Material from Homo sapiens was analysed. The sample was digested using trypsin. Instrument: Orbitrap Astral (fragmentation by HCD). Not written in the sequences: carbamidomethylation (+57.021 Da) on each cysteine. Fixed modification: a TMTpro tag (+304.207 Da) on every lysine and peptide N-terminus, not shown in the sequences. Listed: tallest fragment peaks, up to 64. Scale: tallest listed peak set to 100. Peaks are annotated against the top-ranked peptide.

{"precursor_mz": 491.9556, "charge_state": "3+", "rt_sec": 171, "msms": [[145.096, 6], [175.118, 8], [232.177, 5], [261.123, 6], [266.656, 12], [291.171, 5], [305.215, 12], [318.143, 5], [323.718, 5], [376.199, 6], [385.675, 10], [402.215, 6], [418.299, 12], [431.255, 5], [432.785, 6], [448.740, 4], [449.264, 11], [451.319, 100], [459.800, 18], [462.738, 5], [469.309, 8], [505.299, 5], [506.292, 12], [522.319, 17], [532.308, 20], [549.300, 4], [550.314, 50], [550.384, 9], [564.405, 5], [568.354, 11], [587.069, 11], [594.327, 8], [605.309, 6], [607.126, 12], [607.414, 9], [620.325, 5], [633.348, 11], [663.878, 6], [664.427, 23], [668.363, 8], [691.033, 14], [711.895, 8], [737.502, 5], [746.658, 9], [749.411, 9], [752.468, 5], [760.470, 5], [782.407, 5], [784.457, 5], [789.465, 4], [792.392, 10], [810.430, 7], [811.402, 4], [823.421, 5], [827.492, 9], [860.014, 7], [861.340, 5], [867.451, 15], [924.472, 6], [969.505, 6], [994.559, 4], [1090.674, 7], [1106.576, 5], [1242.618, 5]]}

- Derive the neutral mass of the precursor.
  The value is 1472.845 Da, the product of (m/z − 1.00728) and 3.

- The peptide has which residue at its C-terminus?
  Lysine [K].

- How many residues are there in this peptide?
  9 residues.

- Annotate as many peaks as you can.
  y1 +K 451.319 | y2 +V 550.384 | y3 +G 607.414 | y4 +G 664.427 | y5 +Y 827.492 | b2 +GS 449.264 | b3 +T 550.314 | b5 +PY 810.430 | b6 +G 867.451 | b7 +G 924.472 | b2-H2O 431.255 | b3-H2O 532.308 | a3 522.319 | internal-PY 261.123 | internal-PYG 318.143 | whole tag 305.215

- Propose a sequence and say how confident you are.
  GSTPYGGVK
Confidence: firm

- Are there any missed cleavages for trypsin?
  No.

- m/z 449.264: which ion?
  The ion at m/z 449.264 is b2, corresponding to the first 2 residues (GS), charge 1+.

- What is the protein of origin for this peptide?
  Acetyl-CoA acetyltransferase, mitochondrial (ACAT1, P24752), residues 166 to 174.

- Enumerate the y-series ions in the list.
  y1, y2, y3, y4 and y5.